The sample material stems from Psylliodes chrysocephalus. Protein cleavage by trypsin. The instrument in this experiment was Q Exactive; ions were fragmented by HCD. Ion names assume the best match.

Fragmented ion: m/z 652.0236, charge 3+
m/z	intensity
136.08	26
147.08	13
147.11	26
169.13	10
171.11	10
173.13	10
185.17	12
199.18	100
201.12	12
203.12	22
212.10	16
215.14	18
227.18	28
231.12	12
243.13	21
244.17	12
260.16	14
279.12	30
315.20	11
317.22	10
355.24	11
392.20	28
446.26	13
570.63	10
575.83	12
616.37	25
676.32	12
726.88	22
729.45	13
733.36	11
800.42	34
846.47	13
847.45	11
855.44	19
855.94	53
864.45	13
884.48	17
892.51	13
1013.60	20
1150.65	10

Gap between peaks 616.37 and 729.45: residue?
Gap of 113.08 observed, consistent with residue mass 113.08 for leucine or isoleucine (L/I).

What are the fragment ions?
y1: 147.11
y3: 317.22
y4: 446.26
y6: 616.37
y7: 729.45
y10: 1013.60
y11: 1150.65
y11^2: 575.83
y14^2: 726.88
y15^2: 800.42
y16^2: 864.45
b2: 227.18
b3: 355.24
y16-H2O^2: 855.44
y16-NH3^2: 855.94
a2: 199.18
int(LG): 171.11
int(IE-CO): 215.14
int(IE): 243.13

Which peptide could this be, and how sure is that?
LIQFGNMHGNILGIEAVK
Chance of being right: 0.99

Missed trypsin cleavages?
No site was missed.

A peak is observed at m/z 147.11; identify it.
At m/z 147.11: y1, corresponding to the last residue (K), charge 1+.